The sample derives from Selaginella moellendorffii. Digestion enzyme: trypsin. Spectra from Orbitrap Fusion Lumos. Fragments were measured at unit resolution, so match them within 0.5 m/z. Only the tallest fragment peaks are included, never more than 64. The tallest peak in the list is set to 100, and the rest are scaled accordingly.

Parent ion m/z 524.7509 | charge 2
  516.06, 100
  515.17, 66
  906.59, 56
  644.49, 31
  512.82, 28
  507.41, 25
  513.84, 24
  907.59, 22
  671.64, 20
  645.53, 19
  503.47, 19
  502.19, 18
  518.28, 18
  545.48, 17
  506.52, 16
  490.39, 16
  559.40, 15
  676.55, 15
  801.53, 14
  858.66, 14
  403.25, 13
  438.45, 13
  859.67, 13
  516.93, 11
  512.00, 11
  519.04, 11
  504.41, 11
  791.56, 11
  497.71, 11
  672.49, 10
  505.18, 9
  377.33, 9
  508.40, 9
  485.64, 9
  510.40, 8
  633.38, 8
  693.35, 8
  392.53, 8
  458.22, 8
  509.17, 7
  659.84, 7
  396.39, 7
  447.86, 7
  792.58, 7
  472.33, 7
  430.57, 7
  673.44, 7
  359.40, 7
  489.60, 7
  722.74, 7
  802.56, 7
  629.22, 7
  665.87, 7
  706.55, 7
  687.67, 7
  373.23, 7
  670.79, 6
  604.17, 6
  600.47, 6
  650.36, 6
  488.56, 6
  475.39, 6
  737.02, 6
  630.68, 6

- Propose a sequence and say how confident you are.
  AADDWIETK [99%]

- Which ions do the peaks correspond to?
  359.40 y3-H2O | 373.23 b4 | 377.33 y3 | 396.39 y6 2+ | 490.39 y4 | 516.06 parent-H2O 2+ | 559.40 b5 | 644.49 a6 | 676.55 y5 | 791.56 y6 | 792.58 y6 M+1 | 801.53 b7 | 802.56 b7 M+1 | 906.59 y7 | 907.59 y7 M+1

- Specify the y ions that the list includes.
  y3, y4, y5, y6 and y7.

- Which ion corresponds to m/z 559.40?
  The ion at m/z 559.40 is b5, corresponding to the first 5 residues (AADDW), charge 1+.

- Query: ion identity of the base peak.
  It is parent-H2O 2+ at m/z 516.06: the whole peptide after loss of water.